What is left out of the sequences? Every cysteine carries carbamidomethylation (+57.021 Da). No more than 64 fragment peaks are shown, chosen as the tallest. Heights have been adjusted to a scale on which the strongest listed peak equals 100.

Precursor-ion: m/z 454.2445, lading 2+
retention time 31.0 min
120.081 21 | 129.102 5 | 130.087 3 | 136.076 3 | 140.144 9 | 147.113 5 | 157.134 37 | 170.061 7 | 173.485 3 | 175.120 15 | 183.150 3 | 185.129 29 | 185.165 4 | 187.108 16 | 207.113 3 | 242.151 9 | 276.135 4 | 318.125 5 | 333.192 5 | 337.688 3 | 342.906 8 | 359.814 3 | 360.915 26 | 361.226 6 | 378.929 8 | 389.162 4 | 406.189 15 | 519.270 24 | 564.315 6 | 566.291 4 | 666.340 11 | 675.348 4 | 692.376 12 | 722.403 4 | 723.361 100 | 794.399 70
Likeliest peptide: IAGFLACR (confidence 99%)
PTMs: only the fixed ones | Molecular formula: C40H66N12O10S | Monoisotopic mass: 906.4746 Da | Mass error: -0.1 ppm | Order taken from the database: A6-C7
Peaks accounted for:
| m/z | ion |
|---|---|
| 120.08 | F immonium |
| 157.13 | a2 |
| 175.12 | y1 |
| 185.13 | b2 |
| 242.15 | b3 |
| 276.14 | int. AGF |
| 318.13 | y2-17 |
| 389.16 | y3-17 |
| 406.19 | y3 |
| 519.27 | y4 |
| 666.34 | y5 |
| 723.36 | y6 |
| 794.40 | y7 |

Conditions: Enzyme used for proteolysis: trypsin. Instrument and fragmentation method: LTQ Orbitrap Elite, HCD.